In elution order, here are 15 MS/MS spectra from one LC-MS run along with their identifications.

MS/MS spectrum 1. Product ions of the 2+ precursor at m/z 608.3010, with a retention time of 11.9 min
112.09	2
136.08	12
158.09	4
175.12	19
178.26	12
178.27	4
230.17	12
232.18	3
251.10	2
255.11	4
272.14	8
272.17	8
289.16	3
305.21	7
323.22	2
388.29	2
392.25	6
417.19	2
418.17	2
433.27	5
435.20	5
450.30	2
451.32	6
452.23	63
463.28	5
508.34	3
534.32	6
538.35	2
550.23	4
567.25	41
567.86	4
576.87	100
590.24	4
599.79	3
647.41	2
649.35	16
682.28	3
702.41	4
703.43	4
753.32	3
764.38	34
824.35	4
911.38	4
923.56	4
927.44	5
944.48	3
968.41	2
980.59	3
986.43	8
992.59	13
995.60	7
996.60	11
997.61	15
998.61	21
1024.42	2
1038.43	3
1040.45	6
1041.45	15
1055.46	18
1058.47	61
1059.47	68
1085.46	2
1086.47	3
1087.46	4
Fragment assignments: 452.23 is y3; 567.25 is y4; 764.38 is b5; 175.12 is y1; 649.35 is b4; 136.08 is immonium Y; 272.14 is y2-NH3; 305.21 is whole tag; 392.25 is b1; 534.32 is b3; 435.20 is y3-NH3; 463.28 is b2; 927.44 is b6; 158.09 is y1-NH3; 824.35 is y7; 550.23 is y4-NH3; 753.32 is y6; 289.16 is y2; 682.28 is y5; 599.79 is precursor-NH3²⁺; 112.09 is immonium R-NH3
Possible identities:
- [TMTpro]-SAADDYNR (0.99)
Molecular formula: C44[13C]7H79N13[15N]2O19
Precursor error: +1.8 ppm
Explained intensity: 35%
Cleavages seen: 7 of 7
Protein: Sorting nexin-6 (Snx6, Q6P8X1)
Protein's organism: Mus musculus
Neutral mass: 1214.587 Da
Order not shown by the fragments: none

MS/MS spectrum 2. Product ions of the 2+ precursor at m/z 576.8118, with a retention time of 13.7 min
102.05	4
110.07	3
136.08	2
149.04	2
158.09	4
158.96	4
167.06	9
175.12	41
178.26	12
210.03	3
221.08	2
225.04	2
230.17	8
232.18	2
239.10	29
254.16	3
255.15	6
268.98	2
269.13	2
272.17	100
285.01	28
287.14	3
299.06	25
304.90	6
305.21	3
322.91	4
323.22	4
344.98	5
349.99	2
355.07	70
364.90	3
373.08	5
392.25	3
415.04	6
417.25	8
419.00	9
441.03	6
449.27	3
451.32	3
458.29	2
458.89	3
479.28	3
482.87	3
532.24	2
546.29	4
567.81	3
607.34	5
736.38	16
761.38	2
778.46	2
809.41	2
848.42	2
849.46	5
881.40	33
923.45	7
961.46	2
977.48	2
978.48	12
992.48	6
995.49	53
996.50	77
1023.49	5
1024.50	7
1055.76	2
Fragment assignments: 175.12 is y1; 736.38 is b4; 417.25 is y3; 607.34 is b3; 849.46 is b5; 546.29 is y4; 158.09 is y1-NH3; 102.05 is immonium E; 305.21 is whole tag; 392.25 is b1; 567.81 is precursor-H2O²⁺; 287.14 is y2-NH3; 479.28 is b2; 761.38 is y6
Possible identities:
- [TMTpro]-SSQELER (0.90)
Molecular formula: C41[13C]7H82N12[15N]2O18
Precursor error: -1.4 ppm
Explained intensity: 15%
Cleavages seen: 6 of 6
Protein: Integrin beta-2 (Itgb2, P11835)
Protein's organism: Mus musculus
Neutral mass: 1151.609 Da
Order not shown by the fragments: none

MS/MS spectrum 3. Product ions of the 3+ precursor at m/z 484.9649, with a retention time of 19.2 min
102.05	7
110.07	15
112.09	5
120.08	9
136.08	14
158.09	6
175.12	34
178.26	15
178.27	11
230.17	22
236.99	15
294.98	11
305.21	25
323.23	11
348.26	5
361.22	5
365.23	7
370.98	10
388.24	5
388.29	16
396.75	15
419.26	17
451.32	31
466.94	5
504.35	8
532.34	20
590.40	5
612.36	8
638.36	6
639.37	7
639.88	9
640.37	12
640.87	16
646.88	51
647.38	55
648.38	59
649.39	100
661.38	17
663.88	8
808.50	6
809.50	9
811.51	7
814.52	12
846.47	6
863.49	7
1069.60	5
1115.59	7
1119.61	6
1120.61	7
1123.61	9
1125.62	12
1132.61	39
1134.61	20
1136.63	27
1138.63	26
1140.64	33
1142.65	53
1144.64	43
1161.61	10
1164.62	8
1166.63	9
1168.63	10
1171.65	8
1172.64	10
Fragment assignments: 175.12 is y1; 305.21 is whole tag; 532.34 is b2; 419.26 is b1; 661.38 is b3; 396.75 is y4²⁺; 639.88 is b6²⁺; 504.35 is a2; 102.05 is immonium E; 158.09 is y1-NH3; 846.47 is b5; 388.24 is y4-NH3²⁺; 590.40 is y2-NH3; 112.09 is immonium R-NH3
Possible identities:
- [TMTpro]-NLENAK[TMTpro]R (0.90)
Molecular formula: C50[13C]14H111N15[15N]4O18
Precursor error: +1.6 ppm
Explained intensity: 16%
Cleavages seen: 5 of 6
Protein: 4'-phosphopantetheine phosphatase (Pank4, Q80YV4)
Protein's organism: Mus musculus
Neutral mass: 1451.873 Da
Order not shown by the fragments: N4-A5

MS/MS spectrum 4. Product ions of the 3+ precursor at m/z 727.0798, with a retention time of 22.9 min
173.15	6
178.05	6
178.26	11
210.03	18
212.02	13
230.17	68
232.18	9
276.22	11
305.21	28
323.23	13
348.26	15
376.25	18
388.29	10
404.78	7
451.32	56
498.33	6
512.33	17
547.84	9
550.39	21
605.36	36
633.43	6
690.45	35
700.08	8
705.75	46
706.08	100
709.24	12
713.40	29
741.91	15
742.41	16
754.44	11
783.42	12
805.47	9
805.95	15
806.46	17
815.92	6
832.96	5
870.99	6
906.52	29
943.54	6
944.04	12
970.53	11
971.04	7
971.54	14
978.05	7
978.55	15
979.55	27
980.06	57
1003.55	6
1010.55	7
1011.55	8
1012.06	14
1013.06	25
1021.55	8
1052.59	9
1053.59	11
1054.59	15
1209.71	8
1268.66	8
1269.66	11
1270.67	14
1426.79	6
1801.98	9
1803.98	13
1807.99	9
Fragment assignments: 706.08 is precursor-CH4SO³⁺ M+1; 451.32 is y1; 705.75 is precursor-CH4SO³⁺; 605.36 is b6²⁺; 690.45 is y4-CH4SO; 906.52 is y6-CH4SO; 713.40 is b8²⁺; 305.21 is whole tag; 550.39 is y2; 376.25 is b1; 512.33 is b4²⁺; 742.41 is b9²⁺ M+1; 348.26 is a1; 741.91 is b9²⁺; 1803.98 is y11; 754.44 is y4; 970.53 is y6; 805.47 is y5-CH4SO; 547.84 is b5²⁺; 1209.71 is b6; 1021.55 is y7-CH4SO; 404.78 is b2²⁺; 633.43 is y3-CH4SO
Possible identities:
- [TMTpro]-AK[TMTpro]TNADTDGM[Oxidation]VK[TMTpro] (0.99)
Molecular formula: C74[13C]21H162N18[15N]6O30S
Precursor error: +1.8 ppm
Explained intensity: 50%
Cleavages seen: 9 of 11
Protein: Dihydrolipoyl dehydrogenase, mitochondrial (Dld, O08749)
Protein's organism: Mus musculus
Neutral mass: 2178.218 Da
Order not shown by the fragments: T3-N4, T7-D8

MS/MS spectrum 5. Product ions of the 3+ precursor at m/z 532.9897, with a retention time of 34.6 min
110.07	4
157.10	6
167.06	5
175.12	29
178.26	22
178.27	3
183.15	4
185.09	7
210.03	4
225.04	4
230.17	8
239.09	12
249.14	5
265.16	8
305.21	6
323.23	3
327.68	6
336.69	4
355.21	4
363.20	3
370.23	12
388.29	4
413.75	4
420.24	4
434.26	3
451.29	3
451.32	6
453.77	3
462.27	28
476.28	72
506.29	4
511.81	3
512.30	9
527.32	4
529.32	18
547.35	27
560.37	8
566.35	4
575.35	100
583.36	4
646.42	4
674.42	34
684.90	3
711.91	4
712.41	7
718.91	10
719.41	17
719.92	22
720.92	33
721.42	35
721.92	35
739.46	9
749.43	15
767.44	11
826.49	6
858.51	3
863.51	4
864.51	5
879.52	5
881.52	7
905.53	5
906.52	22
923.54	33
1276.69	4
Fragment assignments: 575.35 is b3; 476.28 is b2; 674.42 is b4; 923.54 is y8; 175.12 is y1; 462.27 is y8²⁺; 547.35 is a3; 906.52 is y8-NH3; 529.32 is y4; 370.23 is y6²⁺; 512.30 is y4-NH3; 739.46 is y6; 265.16 is y4²⁺; 185.09 is internal PS; 826.49 is y7; 157.10 is internal PS-CO; 305.21 is whole tag; 905.53 is y8-H2O; 646.42 is a4; 527.32 is precursor-NH3³⁺; 413.75 is y7²⁺; 355.21 is internal PTR; 511.81 is y9²⁺; 858.51 is b6
Possible identities:
- [TMTpro]-GNVVPSPLPTRR (0.99)
Molecular formula: C64[13C]7H122N20[15N]2O19
Precursor error: +2.5 ppm
Explained intensity: 57%
Cleavages seen: 7 of 11
Protein: Calcium-regulated heat stable protein 1 (Carhsp1, Q9CR86)
Protein's organism: Mus musculus
Neutral mass: 1595.947 Da
Order not shown by the fragments: G1-N2, P7-L8, P9-R11

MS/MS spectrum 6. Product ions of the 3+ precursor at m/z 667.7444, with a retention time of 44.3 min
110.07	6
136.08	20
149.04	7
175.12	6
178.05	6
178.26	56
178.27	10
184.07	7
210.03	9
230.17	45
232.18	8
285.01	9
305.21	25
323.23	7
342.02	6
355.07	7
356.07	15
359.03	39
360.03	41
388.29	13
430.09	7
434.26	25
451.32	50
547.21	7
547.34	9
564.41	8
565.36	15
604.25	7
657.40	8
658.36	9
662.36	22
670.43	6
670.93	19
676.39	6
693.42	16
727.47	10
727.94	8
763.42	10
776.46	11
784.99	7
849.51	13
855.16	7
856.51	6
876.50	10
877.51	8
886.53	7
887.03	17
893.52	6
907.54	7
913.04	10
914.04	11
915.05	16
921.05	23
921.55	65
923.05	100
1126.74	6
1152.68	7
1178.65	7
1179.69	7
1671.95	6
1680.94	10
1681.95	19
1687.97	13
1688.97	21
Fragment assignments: 451.32 is y1; 434.26 is b1; 305.21 is whole tag; 662.36 is b3; 693.42 is y3; 565.36 is y2; 876.50 is b5; 763.42 is b4; 547.34 is b2; 727.94 is y7²⁺; 670.43 is y6²⁺; 676.39 is y3-NH3
Possible identities:
- [TMTpro]-EIDTLK[TMTpro]QNK[TMTpro] (0.99)
Molecular formula: C70[13C]21H156N16[15N]6O26
Precursor error: +1.3 ppm
Explained intensity: 20%
Cleavages seen: 8 of 8
Protein: Guanylate-binding protein 2 (Gbp2, Q9Z0E6)
Protein's organism: Mus musculus
Neutral mass: 2000.211 Da
Order not shown by the fragments: none

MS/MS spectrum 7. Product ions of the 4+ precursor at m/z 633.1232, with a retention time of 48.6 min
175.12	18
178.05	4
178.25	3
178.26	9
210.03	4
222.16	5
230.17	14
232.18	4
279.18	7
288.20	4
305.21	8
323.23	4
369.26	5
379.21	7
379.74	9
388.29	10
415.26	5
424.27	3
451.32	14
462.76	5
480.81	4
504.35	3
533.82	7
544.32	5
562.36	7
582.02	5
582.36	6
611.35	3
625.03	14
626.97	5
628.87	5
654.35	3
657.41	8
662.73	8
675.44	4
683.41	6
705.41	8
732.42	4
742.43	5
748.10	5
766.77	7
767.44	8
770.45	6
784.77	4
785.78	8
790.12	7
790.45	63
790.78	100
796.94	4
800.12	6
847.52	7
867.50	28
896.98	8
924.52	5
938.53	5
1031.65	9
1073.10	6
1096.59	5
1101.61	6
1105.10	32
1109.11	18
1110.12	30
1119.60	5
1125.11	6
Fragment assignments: 175.12 is y1; 625.03 is b8³⁺; 896.98 is y12²⁺; 657.41 is y5; 705.41 is b10³⁺; 305.21 is whole tag; 662.73 is b9³⁺; 533.82 is b4²⁺; 582.02 is b7³⁺; 628.87 is precursor-NH3⁴⁺; 748.10 is b11³⁺; 544.32 is y4; 369.26 is b1²⁺; 732.42 is y9²⁺; 288.20 is y2; 796.94 is y10²⁺
Possible identities:
- [TMTpro]-K[TMTpro]AEEMNK[TMTpro]EIQQLR (0.99)
Molecular formula: C91[13C]21H192N24[15N]6O32S
Precursor error: +2.8 ppm
Explained intensity: 18%
Cleavages seen: 9 of 12
Neutral mass: 2528.464 Da
Order not shown by the fragments: A2-E3, M5-K7

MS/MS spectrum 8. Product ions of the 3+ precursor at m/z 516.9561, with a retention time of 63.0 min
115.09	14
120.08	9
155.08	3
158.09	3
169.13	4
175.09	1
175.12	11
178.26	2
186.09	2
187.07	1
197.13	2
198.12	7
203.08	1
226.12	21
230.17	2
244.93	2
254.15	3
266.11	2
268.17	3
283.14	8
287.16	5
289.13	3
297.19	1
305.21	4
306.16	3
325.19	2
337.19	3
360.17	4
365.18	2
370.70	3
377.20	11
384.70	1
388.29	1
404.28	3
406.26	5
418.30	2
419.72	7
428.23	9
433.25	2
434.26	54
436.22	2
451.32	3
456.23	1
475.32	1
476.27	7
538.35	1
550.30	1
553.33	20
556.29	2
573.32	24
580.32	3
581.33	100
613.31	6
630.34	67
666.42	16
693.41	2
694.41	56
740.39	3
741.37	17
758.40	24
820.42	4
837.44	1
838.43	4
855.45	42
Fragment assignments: 581.33 is b2; 630.34 is y6; 694.41 is b3; 434.26 is b1; 855.45 is y8; 758.40 is y7; 573.32 is y5; 226.12 is internal PQ; 553.33 is a2; 741.37 is y7-NH3; 666.42 is a3; 175.12 is y1; 377.20 is y3; 428.23 is y8²⁺; 120.08 is immonium F; 283.14 is internal PQG; 419.72 is y8-NH3²⁺; 476.27 is y4; 198.12 is internal PQ-CO; 613.31 is y6-NH3; 406.26 is a1; 287.16 is y5²⁺; 169.13 is internal PV-CO; 838.43 is y8-NH3; 305.21 is whole tag; 360.17 is y3-NH3; 155.08 is internal GP; 289.13 is y2-NH3; 306.16 is y2; 268.17 is internal PVA; 254.15 is internal GPV; 158.09 is y1-NH3; 325.19 is internal GPVA; 197.13 is internal PV; 186.09 is internal QG; 556.29 is y5-NH3; 203.08 is internal AM; 175.09 is internal AM-CO; 550.30 is internal PQGPVA
Possible identities:
- [TMTpro]-EFLPQGPVAMR (0.99)
Molecular formula: C64[13C]7H114N16[15N]2O18S
Precursor error: +0.6 ppm
Explained intensity: 90%
Cleavages seen: 10 of 10
Protein: Methylglutaconyl-CoA hydratase, mitochondrial (Auh, Q9JLZ3)
Protein's organism: Mus musculus
Neutral mass: 1547.846 Da
Order not shown by the fragments: none

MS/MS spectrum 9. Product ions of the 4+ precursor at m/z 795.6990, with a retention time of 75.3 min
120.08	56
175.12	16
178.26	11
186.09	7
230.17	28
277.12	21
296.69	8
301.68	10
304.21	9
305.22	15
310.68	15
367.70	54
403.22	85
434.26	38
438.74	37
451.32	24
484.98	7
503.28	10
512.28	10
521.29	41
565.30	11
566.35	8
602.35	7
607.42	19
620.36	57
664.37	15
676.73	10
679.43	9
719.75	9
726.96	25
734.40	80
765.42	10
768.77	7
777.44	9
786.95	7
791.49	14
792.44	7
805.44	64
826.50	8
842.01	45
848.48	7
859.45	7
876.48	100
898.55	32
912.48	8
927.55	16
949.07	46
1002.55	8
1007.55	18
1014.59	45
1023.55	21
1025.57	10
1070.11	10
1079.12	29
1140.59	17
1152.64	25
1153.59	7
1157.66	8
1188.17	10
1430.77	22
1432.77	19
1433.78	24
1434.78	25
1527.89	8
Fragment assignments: 876.48 is b6; 734.40 is b4; 805.44 is b5; 620.36 is b3; 120.08 is immonium F; 949.07 is y11²⁺; 1014.59 is y12²⁺; 842.01 is y9²⁺; 521.29 is b2; 434.26 is b1; 898.55 is y10²⁺; 1079.12 is y13²⁺; 726.96 is y7²⁺; 1023.55 is b7; 277.12 is internal FE; 607.42 is y2; 175.12 is y1; 305.22 is whole tag; 676.73 is y12³⁺; 503.28 is b2-H2O; 1070.11 is y13-H2O²⁺; 1188.17 is y15²⁺; 777.44 is a5; 719.75 is y13³⁺; 304.21 is y2²⁺; 1002.55 is b19³⁺; 186.09 is internal NA; 848.48 is a6; 859.45 is b6-NH3; 602.35 is b3-H2O; 484.98 is y7³⁺; 768.77 is y14³⁺; 792.44 is y15³⁺
Possible identities:
- [TMTpro]-ESVNAAFEMTLTEGNK[TMTpro]LEK[TMTpro]R (0.99)
Molecular formula: C120[13C]21H234N30[15N]6O43S
Precursor error: +6.0 ppm
Explained intensity: 60%
Cleavages seen: 14 of 19
Protein: Enoyl-CoA hydratase, mitochondrial (Echs1, Q8BH95)
Protein's organism: Mus musculus
Neutral mass: 3178.767 Da
Order not shown by the fragments: T12-E13, G14-E18

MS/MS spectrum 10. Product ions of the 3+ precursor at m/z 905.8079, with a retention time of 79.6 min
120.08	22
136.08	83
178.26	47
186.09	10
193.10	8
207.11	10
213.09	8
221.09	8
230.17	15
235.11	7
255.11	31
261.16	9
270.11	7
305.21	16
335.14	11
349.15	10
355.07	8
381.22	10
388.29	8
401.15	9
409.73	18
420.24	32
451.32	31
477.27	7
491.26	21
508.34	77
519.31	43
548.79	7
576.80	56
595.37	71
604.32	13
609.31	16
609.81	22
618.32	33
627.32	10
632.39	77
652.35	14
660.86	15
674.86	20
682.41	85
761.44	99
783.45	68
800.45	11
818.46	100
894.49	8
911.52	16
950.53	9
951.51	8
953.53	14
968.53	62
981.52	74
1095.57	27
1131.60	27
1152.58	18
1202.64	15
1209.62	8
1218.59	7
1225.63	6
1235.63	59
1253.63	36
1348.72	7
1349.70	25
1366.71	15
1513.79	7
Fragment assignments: 818.46 is b5; 761.44 is b4; 682.41 is y4; 136.08 is immonium Y; 632.39 is b3; 508.34 is y2; 981.52 is b6; 595.37 is y3; 783.45 is y5; 968.53 is y7; 1235.63 is b9-H2O; 519.31 is b2; 1253.63 is b9; 420.24 is b1; 451.32 is y1; 1131.60 is y8; 1095.57 is b7; 1349.70 is y10; 120.08 is immonium F; 1152.58 is b8; 305.21 is whole tag; 911.52 is y6; 1202.64 is y9; 1366.71 is b10; 953.53 is a6; 335.14 is internal GYN; 800.45 is b5-H2O; 186.09 is internal GQ; 207.11 is internal AY-CO; 349.15 is internal YGQ; 261.16 is internal IF; 950.53 is y7-H2O; 193.10 is internal GY-CO; 894.49 is y6-NH3; 221.09 is internal GY; 951.51 is y7-NH3; 235.11 is internal AY; 1513.79 is b11; 1348.72 is b10-H2O; 1225.63 is a9
Possible identities:
- [TMTpro]-DVLEGYNGTIFAYGQTSSGK[TMTpro] (0.99)
Molecular formula: C109[13C]14H189N25[15N]4O39
Precursor error: -1.1 ppm
Explained intensity: 76%
Cleavages seen: 19 of 19
Neutral mass: 2714.402 Da
Order not shown by the fragments: none

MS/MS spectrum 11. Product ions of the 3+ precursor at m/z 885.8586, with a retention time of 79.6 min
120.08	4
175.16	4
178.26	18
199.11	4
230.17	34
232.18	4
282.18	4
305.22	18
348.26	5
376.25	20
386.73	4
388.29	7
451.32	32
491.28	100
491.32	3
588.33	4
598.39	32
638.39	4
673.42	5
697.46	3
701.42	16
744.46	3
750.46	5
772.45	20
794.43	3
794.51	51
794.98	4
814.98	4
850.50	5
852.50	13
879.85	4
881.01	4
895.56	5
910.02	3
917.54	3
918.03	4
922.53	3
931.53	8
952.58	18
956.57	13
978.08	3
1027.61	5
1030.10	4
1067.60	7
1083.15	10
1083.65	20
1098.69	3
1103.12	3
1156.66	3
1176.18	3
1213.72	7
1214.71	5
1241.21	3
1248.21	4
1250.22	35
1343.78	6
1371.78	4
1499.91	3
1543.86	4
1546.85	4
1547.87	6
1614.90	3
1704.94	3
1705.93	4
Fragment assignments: 491.28 is b2; 794.51 is y4; 598.39 is y2; 451.32 is y1; 772.45 is b5; 1083.65 is y15²⁺ M+1; 376.25 is b1; 952.58 is y6; 305.22 is whole tag; 701.42 is b4; 956.57 is b7; 852.50 is b11²⁺; 1083.15 is y15²⁺; 931.53 is b13²⁺; 1067.60 is y7; 348.26 is a1; 673.42 is a4; 1027.61 is b8; 850.50 is y10²⁺; 895.56 is y5; 750.46 is y8²⁺; 881.01 is b12²⁺; 588.33 is b3; 199.11 is internal TP; 282.18 is internal PLA; 794.98 is b10²⁺; 879.85 is precursor-H2O³⁺; 120.08 is immonium F; 814.98 is y9²⁺; 922.53 is b13-H2O²⁺; 1156.66 is b9; 1103.12 is b16²⁺; 978.08 is y13²⁺; 744.46 is a5; 697.46 is y3; 1499.91 is y8
Possible identities:
- [TMTpro]-ADPLALAAEK[TMTpro]DGTPVFK[TMTpro] (0.99)
Molecular formula: C103[13C]21H202N22[15N]6O34
Precursor error: +2.8 ppm
Explained intensity: 71%
Cleavages seen: 15 of 16
Protein: Mitochondrial 10-formyltetrahydrofolate dehydrogenase (Aldh1l2, Q8K009)
Protein's organism: Mus musculus
Neutral mass: 2654.554 Da
Order not shown by the fragments: L6-A7

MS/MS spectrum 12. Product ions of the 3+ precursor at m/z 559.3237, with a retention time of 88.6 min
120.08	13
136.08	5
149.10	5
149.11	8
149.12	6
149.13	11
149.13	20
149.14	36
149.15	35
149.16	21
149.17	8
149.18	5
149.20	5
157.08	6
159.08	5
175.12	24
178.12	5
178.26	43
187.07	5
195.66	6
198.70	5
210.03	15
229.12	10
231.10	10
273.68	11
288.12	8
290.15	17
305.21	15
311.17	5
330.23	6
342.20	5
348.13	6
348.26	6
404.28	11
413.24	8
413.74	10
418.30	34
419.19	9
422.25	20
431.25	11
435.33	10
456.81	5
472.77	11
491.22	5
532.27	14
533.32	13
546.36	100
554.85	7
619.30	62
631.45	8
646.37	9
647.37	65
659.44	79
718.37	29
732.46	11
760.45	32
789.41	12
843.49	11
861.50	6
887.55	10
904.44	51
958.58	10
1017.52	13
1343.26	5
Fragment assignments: 546.36 is b2; 659.44 is b3; 619.30 is y5; 904.44 is y8; 418.30 is b1; 718.37 is y6; 175.12 is y1; 290.15 is y2; 305.21 is whole tag; 532.27 is y4; 1017.52 is y9; 789.41 is y7; 229.12 is internal LD; 887.55 is b5; 958.58 is b6; 419.19 is y3; 631.45 is a3; 413.24 is internal ILDA; 187.07 is internal DA; 159.08 is internal DA-CO; 342.20 is internal ILD
Possible identities:
- [TMTpro]-LQILDAVSLEDR (0.99)
Molecular formula: C67[13C]7H127N17[15N]2O24
Precursor error: +0.9 ppm
Explained intensity: 49%
Cleavages seen: 11 of 11
Protein: Lon protease homolog 2, peroxisomal (Lonp2, Q9DBN5)
Protein's organism: Mus musculus
Neutral mass: 1674.949 Da
Order not shown by the fragments: none

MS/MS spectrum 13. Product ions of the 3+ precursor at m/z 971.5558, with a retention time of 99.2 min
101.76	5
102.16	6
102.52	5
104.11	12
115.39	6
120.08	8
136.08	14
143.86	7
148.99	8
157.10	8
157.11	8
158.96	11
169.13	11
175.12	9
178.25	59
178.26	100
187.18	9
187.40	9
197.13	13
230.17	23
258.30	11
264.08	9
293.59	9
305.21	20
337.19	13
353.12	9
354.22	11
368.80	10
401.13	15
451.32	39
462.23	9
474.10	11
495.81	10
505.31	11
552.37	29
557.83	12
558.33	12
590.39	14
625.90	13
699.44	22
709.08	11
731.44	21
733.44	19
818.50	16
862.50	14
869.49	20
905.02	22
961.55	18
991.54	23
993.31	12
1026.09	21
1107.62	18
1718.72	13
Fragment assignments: 451.32 is y1; 552.37 is y2; 991.54 is y5; 699.44 is y3; 905.02 is b11²⁺; 1026.09 is b13²⁺; 305.21 is whole tag; 869.49 is b10²⁺; 1107.62 is b14²⁺; 961.55 is b12²⁺; 818.50 is b5; 862.50 is y4; 590.39 is b3; 136.08 is immonium Y; 625.90 is b6²⁺; 120.08 is immonium F
Possible identities:
- [TMTpro]-TLALDK[TMTpro]TEQEALEYFTK[TMTpro] (0.99)
Molecular formula: C114[13C]21H217N23[15N]6O40
Precursor error: +3.1 ppm
Explained intensity: 37%
Cleavages seen: 10 of 16
Protein: Phosphatidylinositol 4,5-bisphosphate 3-kinase catalytic subunit alpha isoform (Pik3ca, P42337)
Protein's organism: Mus musculus
Neutral mass: 2911.646 Da
Order not shown by the fragments: T1-A3, L4-D5, T7-E10

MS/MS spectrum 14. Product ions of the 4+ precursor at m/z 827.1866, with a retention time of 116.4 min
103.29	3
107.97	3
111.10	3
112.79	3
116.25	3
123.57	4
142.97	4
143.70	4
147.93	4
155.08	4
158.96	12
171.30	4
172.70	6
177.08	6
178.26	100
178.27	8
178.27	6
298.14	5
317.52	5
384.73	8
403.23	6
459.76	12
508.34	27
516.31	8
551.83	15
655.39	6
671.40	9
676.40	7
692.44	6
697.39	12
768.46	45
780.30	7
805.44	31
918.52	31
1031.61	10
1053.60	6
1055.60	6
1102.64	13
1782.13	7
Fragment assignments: 768.46 is y4; 805.44 is b5; 918.52 is b6; 508.34 is y2; 1102.64 is b8; 1031.61 is b7; 671.40 is y3; 384.73 is y4²⁺; 676.40 is b4; 1053.60 is y7; 155.08 is internal GP
Possible identities:
- [TMTpro]-VTNGELLAQYMAEAASELGPSTPYGK[TMTpro] (0.90)
Molecular formula: C134[13C]14H235N31[15N]4O47S
Precursor error: +0.8 ppm
Explained intensity: 42%
Cleavages seen: 9 of 25
Protein: Endophilin-B2 (Sh3glb2, Q8R3V5)
Protein's organism: Mus musculus
Neutral mass: 3304.717 Da
Order not shown by the fragments: V1-G4, Q9-G19, P20-T22, G25-K26

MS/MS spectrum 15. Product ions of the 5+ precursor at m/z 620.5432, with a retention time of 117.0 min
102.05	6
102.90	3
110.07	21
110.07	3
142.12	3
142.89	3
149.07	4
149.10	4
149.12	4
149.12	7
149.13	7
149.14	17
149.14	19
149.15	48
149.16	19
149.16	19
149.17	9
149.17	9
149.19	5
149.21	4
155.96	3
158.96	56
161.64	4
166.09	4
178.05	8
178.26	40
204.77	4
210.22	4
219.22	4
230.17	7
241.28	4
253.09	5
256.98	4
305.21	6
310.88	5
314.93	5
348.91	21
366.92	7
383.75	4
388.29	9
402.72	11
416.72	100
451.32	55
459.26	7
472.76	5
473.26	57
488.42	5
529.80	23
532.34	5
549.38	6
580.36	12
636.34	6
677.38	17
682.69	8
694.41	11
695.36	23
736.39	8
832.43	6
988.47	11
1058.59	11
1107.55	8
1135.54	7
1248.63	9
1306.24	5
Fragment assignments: 416.72 is b4²⁺; 473.26 is b5²⁺; 451.32 is y1; 529.80 is b6²⁺; 695.36 is b3; 110.07 is immonium H; 677.38 is y3-NH3; 580.36 is y2; 694.41 is y3; 1058.59 is b6; 682.69 is b15³⁺; 102.05 is immonium E; 305.21 is whole tag; 832.43 is b4; 253.09 is internal HD
Possible identities:
- [TMTpro]-NFEHLIPDAPELIHDFLVNEK[TMTpro] (0.90)
Molecular formula: C131[13C]14H222N30[15N]4O40
Precursor error: +2.0 ppm
Explained intensity: 43%
Cleavages seen: 8 of 20
Protein: Coatomer subunit beta (Copb1, Q9JIF7)
Protein's organism: Mus musculus
Neutral mass: 3097.680 Da
Order not shown by the fragments: N1-E3, P7-D15, F16-V18

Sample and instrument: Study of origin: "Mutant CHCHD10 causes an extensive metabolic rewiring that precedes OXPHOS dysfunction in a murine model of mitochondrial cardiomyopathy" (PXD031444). Sample: Mus musculus. Sample details: material: heart. Protease for the digest: trypsin. Precursors were fragmented using HCD; instrument: Orbitrap Fusion Lumos.